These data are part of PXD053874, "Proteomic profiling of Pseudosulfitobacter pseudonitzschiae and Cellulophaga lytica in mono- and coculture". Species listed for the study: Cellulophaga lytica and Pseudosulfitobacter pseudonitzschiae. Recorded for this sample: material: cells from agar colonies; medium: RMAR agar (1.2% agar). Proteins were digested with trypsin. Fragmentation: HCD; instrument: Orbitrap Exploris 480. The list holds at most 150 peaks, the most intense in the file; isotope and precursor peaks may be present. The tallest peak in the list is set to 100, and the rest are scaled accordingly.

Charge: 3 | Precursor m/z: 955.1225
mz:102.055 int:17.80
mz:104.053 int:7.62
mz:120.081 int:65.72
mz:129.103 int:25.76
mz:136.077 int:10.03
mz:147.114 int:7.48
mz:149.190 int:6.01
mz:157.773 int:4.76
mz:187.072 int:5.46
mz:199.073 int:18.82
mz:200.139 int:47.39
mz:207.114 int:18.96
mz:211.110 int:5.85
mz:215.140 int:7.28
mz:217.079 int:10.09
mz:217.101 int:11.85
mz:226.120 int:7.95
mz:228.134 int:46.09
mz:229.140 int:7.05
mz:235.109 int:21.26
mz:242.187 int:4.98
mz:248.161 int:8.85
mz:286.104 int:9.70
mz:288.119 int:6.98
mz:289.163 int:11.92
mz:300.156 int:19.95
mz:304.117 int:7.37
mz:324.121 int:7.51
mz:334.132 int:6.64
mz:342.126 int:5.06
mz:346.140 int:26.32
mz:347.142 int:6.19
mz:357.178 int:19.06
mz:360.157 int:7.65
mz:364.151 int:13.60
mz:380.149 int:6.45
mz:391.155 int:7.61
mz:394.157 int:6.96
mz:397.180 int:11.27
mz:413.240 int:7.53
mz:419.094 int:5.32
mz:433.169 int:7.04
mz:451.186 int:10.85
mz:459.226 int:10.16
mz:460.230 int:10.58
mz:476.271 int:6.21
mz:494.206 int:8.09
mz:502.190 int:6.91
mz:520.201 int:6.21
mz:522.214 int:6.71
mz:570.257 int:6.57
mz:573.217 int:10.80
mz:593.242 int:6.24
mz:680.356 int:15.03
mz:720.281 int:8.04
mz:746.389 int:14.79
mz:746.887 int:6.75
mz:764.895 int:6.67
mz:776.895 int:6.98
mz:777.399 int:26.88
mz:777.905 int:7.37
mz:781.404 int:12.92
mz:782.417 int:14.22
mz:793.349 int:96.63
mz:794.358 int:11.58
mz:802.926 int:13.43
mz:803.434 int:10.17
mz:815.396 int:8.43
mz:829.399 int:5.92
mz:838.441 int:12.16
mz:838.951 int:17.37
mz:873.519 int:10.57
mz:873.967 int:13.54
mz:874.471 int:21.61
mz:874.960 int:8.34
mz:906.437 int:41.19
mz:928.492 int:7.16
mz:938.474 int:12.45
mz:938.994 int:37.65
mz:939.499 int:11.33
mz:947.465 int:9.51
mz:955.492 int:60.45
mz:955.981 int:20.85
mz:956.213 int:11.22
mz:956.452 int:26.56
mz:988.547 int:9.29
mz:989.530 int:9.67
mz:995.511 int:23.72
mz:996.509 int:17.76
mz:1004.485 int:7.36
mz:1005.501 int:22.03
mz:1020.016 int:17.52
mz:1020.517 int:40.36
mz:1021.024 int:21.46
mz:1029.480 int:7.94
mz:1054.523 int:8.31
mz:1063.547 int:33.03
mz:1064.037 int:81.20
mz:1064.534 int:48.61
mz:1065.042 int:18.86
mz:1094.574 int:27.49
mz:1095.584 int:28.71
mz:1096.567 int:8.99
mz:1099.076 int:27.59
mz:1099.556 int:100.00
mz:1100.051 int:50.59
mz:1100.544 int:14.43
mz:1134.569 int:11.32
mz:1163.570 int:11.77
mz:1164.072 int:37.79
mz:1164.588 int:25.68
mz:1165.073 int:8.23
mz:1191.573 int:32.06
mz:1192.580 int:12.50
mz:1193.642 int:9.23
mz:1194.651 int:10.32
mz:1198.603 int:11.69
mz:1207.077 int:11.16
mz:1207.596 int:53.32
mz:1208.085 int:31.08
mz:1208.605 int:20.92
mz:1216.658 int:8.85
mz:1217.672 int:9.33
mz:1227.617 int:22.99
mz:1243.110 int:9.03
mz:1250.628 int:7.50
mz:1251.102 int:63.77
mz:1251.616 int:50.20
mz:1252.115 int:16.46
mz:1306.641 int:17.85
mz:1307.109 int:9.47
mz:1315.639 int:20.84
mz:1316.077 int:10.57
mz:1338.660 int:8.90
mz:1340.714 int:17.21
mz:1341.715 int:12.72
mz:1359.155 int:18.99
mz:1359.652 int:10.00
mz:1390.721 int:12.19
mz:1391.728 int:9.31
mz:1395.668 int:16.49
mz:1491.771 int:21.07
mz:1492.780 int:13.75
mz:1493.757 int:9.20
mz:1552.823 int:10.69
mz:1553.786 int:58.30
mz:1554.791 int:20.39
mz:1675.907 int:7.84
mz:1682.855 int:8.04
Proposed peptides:
#1 FSESSEASYEAAITSSIDDLSRQLEK - 99%
Modifications: none
Formula: C121H191N31O49
Intensity explained: 28%
Bond coverage: 17 of 25
Protein: Ribosomal subunit interface protein (Celly_2921, F0RC74)
Protein's organism: Cellulophaga lytica
Neutral mass: 2862.346 Da
Specificity: one end was not made by the enzyme
Ion assignments: imm. E 102.055; imm. F 120.081; y1-H2O 129.103; imm. Y 136.077; y1 147.114; a2 207.114; b2-H2O 217.101; b2 235.109; internal SES-H2O 286.104; internal SEA 288.119; internal SES 304.117; b3-H2O 346.140; b3-H2O+i 347.142; b3 364.151; internal SYE 380.149; b4-H2O 433.169; b4 451.186; b5-H2O 520.201; b7-H2O 720.281; y13^2 746.389; y13^2+i 746.887; y14^2 802.926; y14^2+i 803.434; y15^2 838.441; y15^2+i 838.951; y7 873.519; y16^2 873.967; y16^2+i 874.471; y17^2 938.474; y8 988.547; y18^2 1020.016; y18^2+i 1020.517; y18^2+2i 1021.024; y19-H2O^2 1054.523; y19^2 1063.547; y20^2 1099.076; y21^2 1163.570; y22-NH3^2 1198.603; y22^2 1207.077; y10 1216.658; y23^2 1250.628; y24-NH3^2 1306.641; b25^2 1359.155; b25^2+i 1359.652; y12 1390.721; y12+i 1391.728; y13 1491.771; y13+i 1492.780; y15 1675.907